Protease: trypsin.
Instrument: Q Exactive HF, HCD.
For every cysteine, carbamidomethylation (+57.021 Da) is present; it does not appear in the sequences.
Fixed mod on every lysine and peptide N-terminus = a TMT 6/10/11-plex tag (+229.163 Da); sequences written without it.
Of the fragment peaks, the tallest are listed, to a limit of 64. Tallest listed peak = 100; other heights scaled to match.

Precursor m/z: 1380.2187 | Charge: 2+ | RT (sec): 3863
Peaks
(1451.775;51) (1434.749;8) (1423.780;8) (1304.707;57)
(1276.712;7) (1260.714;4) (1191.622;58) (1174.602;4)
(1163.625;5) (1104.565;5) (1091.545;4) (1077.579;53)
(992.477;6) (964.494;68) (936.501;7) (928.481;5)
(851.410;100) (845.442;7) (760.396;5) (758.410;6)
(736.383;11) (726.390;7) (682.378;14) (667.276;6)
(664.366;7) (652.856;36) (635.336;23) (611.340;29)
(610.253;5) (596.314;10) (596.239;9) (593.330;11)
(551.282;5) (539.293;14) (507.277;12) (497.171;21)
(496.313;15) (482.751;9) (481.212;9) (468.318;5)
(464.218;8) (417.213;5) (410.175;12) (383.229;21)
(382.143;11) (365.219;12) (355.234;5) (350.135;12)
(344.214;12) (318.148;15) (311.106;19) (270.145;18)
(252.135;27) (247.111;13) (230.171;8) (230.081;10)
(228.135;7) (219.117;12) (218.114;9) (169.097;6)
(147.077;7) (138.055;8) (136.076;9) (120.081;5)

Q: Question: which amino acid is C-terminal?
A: That is glutamine (Q).

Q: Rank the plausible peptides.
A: NYQTDIINLFPATLIDAYM(+15.99)VAQ (99%)

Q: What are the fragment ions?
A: imm(F) (120.08), imm(Y) (136.08), y1 (147.08), internal-PA (169.10), y2 (218.11), internal-M(+15.99)V-CO (219.12), internal-IN (228.14), cleaved tag (230.17), internal-M(+15.99)V (247.11), internal-PAT-H2O (252.14), internal-PAT (270.15), internal-YM(+15.99) (311.11), internal-M(+15.99)VA (318.15), b1 (344.21), internal-DAY (350.14), internal-AYM(+15.99) (382.14), internal-PATL (383.23), internal-YM(+15.99)V (410.18), internal-FPAT (417.21), y4 (464.22), internal-AYM(+15.99)V (481.21), internal-PATLI (496.31), internal-DAYM(+15.99) (497.17), b2 (507.28), y5-NH3 (610.25), internal-PATLID (611.34), b3 (635.34), b4 (736.38), b5 (851.41), a6 (936.50), b6 (964.49), b7 (1077.58), a8 (1163.63), b8-NH3 (1174.60), b8 (1191.62), a9 (1276.71), b9 (1304.71), a10 (1423.78), b10-NH3 (1434.75), b10 (1451.78)

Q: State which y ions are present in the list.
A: y1, y2 and y4.

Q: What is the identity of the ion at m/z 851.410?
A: mz=851.410; ion=b5; description=the first 5 residues (NYQTD), charge 1+